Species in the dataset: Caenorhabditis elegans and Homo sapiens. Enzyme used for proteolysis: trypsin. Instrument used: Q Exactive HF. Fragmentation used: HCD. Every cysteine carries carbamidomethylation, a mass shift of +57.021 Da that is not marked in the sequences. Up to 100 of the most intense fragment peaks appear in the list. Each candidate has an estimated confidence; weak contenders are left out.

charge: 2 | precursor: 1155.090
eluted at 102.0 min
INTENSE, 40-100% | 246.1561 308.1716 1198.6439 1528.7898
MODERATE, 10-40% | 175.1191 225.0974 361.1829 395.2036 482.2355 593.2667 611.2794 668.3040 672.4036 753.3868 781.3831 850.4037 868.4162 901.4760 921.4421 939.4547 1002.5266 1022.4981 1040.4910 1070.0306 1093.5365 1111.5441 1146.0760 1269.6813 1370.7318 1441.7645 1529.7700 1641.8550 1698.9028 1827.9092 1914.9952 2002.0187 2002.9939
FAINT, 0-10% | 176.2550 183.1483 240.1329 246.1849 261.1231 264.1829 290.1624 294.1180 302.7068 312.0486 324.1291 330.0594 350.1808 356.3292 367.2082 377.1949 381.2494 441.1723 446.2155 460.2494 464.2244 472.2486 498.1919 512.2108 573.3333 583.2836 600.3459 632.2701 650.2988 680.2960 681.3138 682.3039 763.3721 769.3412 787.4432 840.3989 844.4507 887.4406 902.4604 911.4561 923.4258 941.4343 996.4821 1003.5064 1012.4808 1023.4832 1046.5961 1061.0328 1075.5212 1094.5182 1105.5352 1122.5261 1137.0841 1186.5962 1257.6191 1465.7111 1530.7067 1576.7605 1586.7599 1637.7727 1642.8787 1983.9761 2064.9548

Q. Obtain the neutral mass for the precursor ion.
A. Computed: 2308.165 Da. Method: (m/z − 1.00728) × 2.

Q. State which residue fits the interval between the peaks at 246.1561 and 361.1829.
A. Gap: 115.0268 | Match: aspartate (D) | Residue mass: 115.0269

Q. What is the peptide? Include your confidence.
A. VAHSSEGLSATAPVTGGDVLVDAR
Est. probability: 0.99

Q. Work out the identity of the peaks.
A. 175.1191 y1, 225.0974 internal HS, 246.1561 y2, 290.1624 b3-18, 308.1716 b3, 361.1829 y3, 367.2082 a4, 377.1949 b4-18, 395.2036 b4, 441.1723 internal HSSE, 460.2494 y4, 464.2244 b5-18, 482.2355 b5, 573.3333 y5, 583.2836 a6, 593.2667 b6-18, 611.2794 b6, 650.2988 b7-18, 668.3040 b7, 672.4036 y6, 753.3868 a8, 763.3721 b8-18, 781.3831 b8, 787.4432 y7, 844.4507 y8, 850.4037 b9-18, 868.4162 b9, 901.4760 y9, 911.4561 a10, 921.4421 b10-18, 939.4547 b10, 1002.5266 y10, 1022.4981 b11-18, 1040.4910 b11, 1061.0328 y22-18^2, 1070.0306 y22^2, 1093.5365 b12-18, 1111.5441 b12, 1146.0760 p-18^2, 1198.6439 y12, 1269.6813 y13, 1370.7318 y14, 1441.7645 y15, 1465.7111 b16, 1528.7898 y16, 1637.7727 b18, 1698.9028 y18, 1914.9952 y20, 1983.9761 y21-18, 2002.0187 y21

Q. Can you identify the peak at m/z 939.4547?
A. For m/z 939.4547, the assignment is b10: the first 10 residues (VAHSSEGLSA), charge 1+.

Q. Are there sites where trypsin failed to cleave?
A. None present.

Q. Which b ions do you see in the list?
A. b3, b4, b5, b6, b7, b8, b9, b10, b11, b12, b16 and b18.